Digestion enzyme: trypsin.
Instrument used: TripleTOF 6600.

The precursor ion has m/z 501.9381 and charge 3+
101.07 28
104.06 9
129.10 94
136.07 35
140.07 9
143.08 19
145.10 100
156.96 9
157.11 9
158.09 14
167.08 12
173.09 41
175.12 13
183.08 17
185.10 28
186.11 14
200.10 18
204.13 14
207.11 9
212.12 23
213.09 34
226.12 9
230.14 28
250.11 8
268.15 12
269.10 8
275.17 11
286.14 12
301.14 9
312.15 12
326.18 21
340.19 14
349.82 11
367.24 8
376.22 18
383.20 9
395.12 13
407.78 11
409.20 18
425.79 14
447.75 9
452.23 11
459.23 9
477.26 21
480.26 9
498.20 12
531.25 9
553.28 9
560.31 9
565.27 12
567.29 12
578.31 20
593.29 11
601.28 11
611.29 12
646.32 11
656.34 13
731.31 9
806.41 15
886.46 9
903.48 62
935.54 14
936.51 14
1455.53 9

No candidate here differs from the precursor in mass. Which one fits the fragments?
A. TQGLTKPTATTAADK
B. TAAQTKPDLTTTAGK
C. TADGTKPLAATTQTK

Candidate B. Series b and y, matched ions: 0 for A, 8 for B and 4 for C.

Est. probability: 0.99
Peak annotations: [(101.07, "immonium Q"), (129.10, "y1-H2O+"), (145.10, "a2+"), (173.09, "b2+"), (204.13, "y2+"), (226.12, "b3-H2O+"), (275.17, "y3+"), (376.22, "y4+"), (477.26, "y5+"), (560.31, "y6-H2O+"), (578.31, "y6+"), (806.41, "y8+"), (886.46, "y9-NH3+"), (903.48, "y9+")]